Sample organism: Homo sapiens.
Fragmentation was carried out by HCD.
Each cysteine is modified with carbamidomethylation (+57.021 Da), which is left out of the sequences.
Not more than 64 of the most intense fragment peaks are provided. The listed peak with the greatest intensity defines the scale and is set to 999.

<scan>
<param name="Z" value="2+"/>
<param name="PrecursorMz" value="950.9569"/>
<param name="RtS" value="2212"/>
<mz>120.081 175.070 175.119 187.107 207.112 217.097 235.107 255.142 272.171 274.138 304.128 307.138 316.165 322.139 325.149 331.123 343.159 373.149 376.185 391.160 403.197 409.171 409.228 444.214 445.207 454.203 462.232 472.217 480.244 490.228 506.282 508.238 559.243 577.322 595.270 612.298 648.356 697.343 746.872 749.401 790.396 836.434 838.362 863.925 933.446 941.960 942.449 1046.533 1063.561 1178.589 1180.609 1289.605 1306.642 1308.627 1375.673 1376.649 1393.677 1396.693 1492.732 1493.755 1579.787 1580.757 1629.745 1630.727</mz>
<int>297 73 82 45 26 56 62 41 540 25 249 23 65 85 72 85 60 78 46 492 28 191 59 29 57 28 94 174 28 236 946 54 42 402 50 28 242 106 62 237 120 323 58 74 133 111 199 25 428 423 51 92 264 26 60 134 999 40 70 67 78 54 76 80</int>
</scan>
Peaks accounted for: y1 = 175.119, y2 = 272.171, y3 = 409.228, y4 = 506.282, y5 = 577.322, y6 = 648.356, y7 = 749.401, y8 = 836.434, y10 = 1063.561, y11 = 1178.589, y12 = 1306.642, y13 = 1393.677, y13 2+ = 697.343, y14 2+ = 746.872, y15 = 1579.787, y15 2+ = 790.396, y16 2+ = 863.925, b2 = 175.070, b3 = 322.139, b4 = 409.171, b5 = 508.238, b6 = 595.270, b8 = 838.362, b16 = 1629.745, y2-NH3 = 255.142, y10-NH3 = 1046.533, y13-H2O = 1375.673, y13-NH3 = 1376.649, b3-H2O = 304.128, b4-H2O = 391.160, b5-H2O = 490.228, a5 = 480.244, parent-H2O 2+ = 941.960, parent-NH3 2+ = 942.449, internal SV = 187.107, internal SF-CO = 207.112, internal SF-H2O = 217.097, internal SF = 235.107, internal SVS = 274.138, internal SQD = 331.123, internal DLN = 343.159, Imm-F = 120.081
Likeliest peptide: SSFSVSQDLNSTAAPHPR (confidence 0.99)
Chemical formula: C80H125N25O29
Calculated mass: 1899.9075 Da
Error: -4.3 ppm
Source protein: Snurportin-1 (SNUPN, O95149)
Protein positions: 10-27
Species: Homo sapiens
Order taken from the database: L9-N10